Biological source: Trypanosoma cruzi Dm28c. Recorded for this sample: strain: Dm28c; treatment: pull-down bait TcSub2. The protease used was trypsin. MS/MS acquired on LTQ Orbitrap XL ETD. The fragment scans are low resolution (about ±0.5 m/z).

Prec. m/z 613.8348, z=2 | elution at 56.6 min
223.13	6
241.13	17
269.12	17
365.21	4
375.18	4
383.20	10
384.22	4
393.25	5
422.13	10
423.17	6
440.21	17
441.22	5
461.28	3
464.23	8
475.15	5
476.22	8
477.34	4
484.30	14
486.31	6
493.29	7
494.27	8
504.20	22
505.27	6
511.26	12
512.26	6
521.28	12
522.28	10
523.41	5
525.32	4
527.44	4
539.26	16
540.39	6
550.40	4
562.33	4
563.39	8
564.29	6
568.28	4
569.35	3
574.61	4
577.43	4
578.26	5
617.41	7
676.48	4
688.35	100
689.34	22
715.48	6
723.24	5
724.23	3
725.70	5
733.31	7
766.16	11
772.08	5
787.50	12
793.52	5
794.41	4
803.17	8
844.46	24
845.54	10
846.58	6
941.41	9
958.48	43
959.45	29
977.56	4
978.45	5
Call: (+26.02)-ELNGVAIEVEK (85%)
Modifications: an acetaldehyde adduct on the N-terminus
Theoretical neutral mass: 1225.6554 Da
Precursor error: -0.3 ppm
Matched intensity: 66%
Protein match: RRM domain-containing protein (TCDM_05498, V5BN95)
Protein's organism: Trypanosoma cruzi
Observed mass: 1225.655 Da
Fragment assignments: 241.13 a2; 269.12 b2; 365.21 b3-H2O; 375.18 y3; 383.20 b3; 384.22 b3 isotope; 422.13 b4-H2O; 440.21 b4; 441.22 b4 isotope; 486.31 y4-H2O; 504.20 y4; 505.27 y4 isotope; 511.26 a5; 521.28 b5-H2O; 539.26 b5; 540.39 b5 isotope; 617.41 y5; 688.35 y6; 689.34 y6 isotope; 787.50 y7; 844.46 y8; 845.54 y8 isotope; 941.41 y9-NH3; 958.48 y9; 959.45 y9 isotope